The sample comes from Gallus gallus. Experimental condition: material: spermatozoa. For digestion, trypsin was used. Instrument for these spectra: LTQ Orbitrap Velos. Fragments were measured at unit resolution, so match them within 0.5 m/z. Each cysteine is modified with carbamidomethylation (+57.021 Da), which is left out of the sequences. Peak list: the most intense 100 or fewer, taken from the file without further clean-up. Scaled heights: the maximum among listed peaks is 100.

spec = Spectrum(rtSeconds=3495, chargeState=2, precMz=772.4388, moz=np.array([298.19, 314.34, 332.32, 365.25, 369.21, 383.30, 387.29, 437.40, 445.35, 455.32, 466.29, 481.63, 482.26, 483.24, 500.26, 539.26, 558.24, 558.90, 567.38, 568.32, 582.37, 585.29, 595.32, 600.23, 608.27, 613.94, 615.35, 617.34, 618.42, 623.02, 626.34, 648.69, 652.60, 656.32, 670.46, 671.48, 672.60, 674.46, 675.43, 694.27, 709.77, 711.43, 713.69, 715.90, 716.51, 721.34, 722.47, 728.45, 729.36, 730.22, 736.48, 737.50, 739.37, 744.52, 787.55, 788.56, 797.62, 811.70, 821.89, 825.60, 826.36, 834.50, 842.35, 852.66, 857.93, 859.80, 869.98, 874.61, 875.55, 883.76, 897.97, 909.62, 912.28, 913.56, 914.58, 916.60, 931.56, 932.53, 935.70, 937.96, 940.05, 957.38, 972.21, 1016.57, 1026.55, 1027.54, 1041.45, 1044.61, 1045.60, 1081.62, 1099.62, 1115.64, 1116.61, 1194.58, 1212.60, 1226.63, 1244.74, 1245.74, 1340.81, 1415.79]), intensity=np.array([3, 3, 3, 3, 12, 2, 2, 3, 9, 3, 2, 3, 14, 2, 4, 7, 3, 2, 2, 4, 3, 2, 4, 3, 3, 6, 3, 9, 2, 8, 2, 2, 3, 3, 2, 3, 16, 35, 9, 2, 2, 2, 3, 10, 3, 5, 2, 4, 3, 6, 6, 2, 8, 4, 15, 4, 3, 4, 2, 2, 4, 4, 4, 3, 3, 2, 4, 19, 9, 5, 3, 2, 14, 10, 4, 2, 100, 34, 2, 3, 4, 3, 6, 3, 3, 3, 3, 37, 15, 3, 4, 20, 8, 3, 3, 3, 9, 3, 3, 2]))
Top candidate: LSVEALGSLGGDLKGK
Posterior probability: 0.99
Next best: nothing close
Chemical formula: C67H118N18O23; Cleavages seen: 13 of 15; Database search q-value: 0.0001; Protein match: Creatine kinase B-type (CKB, P05122); Position in protein: 157-172; Order not shown by the fragments: G11-D12, G15-K16
Annotated peaks:
931.56: y10
1044.61: y11
674.46: y7
932.53: y10 13C
1115.64: y12
874.61: y9
672.60: y14++
1045.60: y11 13C
787.55: y8
482.26: b5-H2O
913.56: y10-H2O
715.90: y15++
445.35: y4
1244.74: y13
617.34: y6
675.43: y7 13C
875.55: y9 13C
1116.61: y12 13C
623.02: y13++
739.37: b8-H2O
500.26: b5
595.32: b6-H2O
788.56: y8 13C
1099.62: b12
1212.60: b13
1081.62: b12-H2O
332.32: y3
1245.74: y13 13C
1340.81: b14
1194.58: b13-H2O
909.62: b10-H2O
483.24: b5-H2O 13C
618.42: y6 13C
670.46: b7